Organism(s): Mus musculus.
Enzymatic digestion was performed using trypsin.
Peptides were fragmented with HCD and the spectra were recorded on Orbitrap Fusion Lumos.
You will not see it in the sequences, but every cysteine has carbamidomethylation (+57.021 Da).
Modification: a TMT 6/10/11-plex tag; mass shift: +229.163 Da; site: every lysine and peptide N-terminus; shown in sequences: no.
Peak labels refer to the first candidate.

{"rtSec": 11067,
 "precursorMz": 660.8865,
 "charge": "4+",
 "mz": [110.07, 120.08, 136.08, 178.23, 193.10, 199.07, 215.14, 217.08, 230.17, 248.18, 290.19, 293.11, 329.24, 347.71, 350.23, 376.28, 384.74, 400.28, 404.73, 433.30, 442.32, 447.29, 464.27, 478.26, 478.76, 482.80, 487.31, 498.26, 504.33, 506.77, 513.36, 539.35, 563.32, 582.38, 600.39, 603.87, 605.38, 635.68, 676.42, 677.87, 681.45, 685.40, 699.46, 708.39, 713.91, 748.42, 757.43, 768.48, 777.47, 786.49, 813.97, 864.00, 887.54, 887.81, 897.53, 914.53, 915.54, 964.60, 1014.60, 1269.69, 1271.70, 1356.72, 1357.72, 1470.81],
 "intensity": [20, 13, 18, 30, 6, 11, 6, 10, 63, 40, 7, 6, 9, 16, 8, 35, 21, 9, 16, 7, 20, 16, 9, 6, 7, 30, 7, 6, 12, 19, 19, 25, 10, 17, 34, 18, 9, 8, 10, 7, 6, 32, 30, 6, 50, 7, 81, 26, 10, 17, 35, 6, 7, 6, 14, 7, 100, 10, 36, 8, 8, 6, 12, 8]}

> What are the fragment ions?
376.28 = y1 | 447.29 = y3(2+) | 964.60 = y4 | 482.80 = y4(2+) | 539.35 = y5(2+) | 603.87 = y6(2+) | 685.40 = y7(2+) | 713.91 = y8(2+) | 757.43 = y9(2+) | 813.97 = y10(2+) | 400.28 = b2 | 513.36 = b3 | 600.39 = b4 | 699.46 = b5 | 786.49 = b6 | 915.54 = b7 | 1014.60 = b8 | 748.42 = y9-H2O(2+) | 582.38 = b4-H2O | 681.45 = b5-H2O | 768.48 = b6-H2O | 897.53 = b7-H2O | 887.54 = a7 | 199.07 = int. SE-H2O | 217.08 = int. SE | 293.11 = int. YE | 136.08 = Y immonium | 230.17 = whole tag

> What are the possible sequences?
IGLSVSEVISGYEIACKK [0.99]

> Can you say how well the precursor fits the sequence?
The expected m/z is 660.8867, making the error -0.3 ppm.